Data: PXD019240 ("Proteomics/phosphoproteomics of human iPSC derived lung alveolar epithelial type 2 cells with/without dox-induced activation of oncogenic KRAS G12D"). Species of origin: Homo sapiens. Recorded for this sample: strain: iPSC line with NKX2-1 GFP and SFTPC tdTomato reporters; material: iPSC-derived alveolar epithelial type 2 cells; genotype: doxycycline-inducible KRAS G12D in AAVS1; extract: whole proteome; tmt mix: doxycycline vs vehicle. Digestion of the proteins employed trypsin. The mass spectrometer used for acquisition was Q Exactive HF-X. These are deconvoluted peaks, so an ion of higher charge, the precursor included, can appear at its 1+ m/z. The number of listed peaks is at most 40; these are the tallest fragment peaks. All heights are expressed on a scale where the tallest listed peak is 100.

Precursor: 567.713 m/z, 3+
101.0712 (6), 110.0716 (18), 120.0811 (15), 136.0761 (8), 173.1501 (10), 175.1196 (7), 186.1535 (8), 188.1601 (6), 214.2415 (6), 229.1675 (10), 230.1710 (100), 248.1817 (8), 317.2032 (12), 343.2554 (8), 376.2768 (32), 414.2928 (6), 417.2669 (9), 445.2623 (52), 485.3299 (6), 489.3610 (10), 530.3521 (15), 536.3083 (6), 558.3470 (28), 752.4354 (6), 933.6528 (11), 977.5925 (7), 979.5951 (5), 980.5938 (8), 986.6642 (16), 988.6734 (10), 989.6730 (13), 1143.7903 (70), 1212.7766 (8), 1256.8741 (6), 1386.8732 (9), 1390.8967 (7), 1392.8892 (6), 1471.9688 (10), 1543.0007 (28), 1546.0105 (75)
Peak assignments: {"376.2768": "y1", "489.3610": "y2", "933.6528": "y4", "1143.7903": "y6", "1256.8741": "y7", "317.2032": "b1", "445.2623": "b2", "558.3470": "b3", "1212.7766": "b7", "417.2669": "a2", "530.3521": "a3", "101.0712": "imm(Q)", "230.1710": "intact tag"}
Sequences that fit: {"[+229.1629]-SQIPLSK[+229.1629]IK[+229.1629]": 0.99}
Mods: a TMT 6/10/11-plex tag on the N-terminus, a TMT 6/10/11-plex tag on K7 and a TMT 6/10/11-plex tag on K9
Chemical formula: C70[13C]12H144N15[15N]3O19
Share of listed intensity explained: 53%
Backbone bonds with an ion: 6 of 8
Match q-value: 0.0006
Order not shown by the fragments: P4-L5, S6-K7